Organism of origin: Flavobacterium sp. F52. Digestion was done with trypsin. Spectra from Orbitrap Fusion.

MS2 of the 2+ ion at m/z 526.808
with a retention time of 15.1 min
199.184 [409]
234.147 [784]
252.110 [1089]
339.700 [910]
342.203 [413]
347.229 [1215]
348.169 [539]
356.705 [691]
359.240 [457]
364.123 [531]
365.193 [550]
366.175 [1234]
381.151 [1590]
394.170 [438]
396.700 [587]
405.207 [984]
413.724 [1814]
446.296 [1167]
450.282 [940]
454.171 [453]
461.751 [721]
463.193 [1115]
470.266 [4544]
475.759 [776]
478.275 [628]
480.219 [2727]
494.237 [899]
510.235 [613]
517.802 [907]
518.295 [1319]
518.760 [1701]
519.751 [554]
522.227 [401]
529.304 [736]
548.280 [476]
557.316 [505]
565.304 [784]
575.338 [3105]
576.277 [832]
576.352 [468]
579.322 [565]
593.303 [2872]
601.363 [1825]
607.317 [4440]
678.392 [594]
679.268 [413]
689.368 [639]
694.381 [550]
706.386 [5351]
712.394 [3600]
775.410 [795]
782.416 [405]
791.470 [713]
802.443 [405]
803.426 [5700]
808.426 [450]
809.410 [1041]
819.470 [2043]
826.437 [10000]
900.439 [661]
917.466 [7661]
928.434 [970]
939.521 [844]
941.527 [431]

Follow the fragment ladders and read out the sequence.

In neutral form, the 2+ precursor at m/z 526.808 has a mass of 1051.601 Da.

The y series goes from the C-terminus, and its starting value is water plus a proton (19.018):
y2 234.147: +215.129 = a gap that could be K + S
y3 347.229: +113.082 = L/I
y4 446.296: +99.067 = V
y5 575.338: +129.042 = E
y6 712.394: +137.056 = H
y7 826.437: +114.043 = N
y8 939.521: +113.084 = L/I
End of the y ladder to MH+: 113.09 = L/I

b-ion ladder, read starting at the N-terminus, from a single proton (1.007):
b(n) 478.275: +477.268 = residues left unassigned
b(n) 607.317: +129.042 = E
b(n) 706.386: +99.069 = V
b(n) 819.470: +113.084 = L/I
The whole peptide (MH+ - H2O) lies 215.13 above the last b ion, matching a gap that could be K + S

Together the steps give LLNHEVL[215.129 Da], with each open stretch written as its mass. Each L may be isoleucine.

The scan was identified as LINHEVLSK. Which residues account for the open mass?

SK weighs 215.127, for the gap of 215.129.
Whole peptide: calculated 1051.603 Da, measured 1051.601.

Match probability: 99%
Peaks accounted for:
234.15,y2
252.11,internal NH
342.20,internal EVL
347.23,y3
356.71,y6++
365.19,internal INH
366.18,internal HEV
381.15,internal NHE
405.21,y7-NH3++
413.72,y7++
446.30,y4
450.28,a4
461.75,y8-NH3++
470.27,y8++
478.28,b4
480.22,internal NHEV
494.24,internal INHE
517.80,p-H2O++
518.30,p-NH3++
575.34,y5
579.32,a5
607.32,b5
678.39,a6
694.38,y6-H2O
706.39,b6
712.39,y6
791.47,a7
802.44,b7-NH3
808.43,y7-H2O
809.41,y7-NH3
819.47,b7
826.44,y7
939.52,y8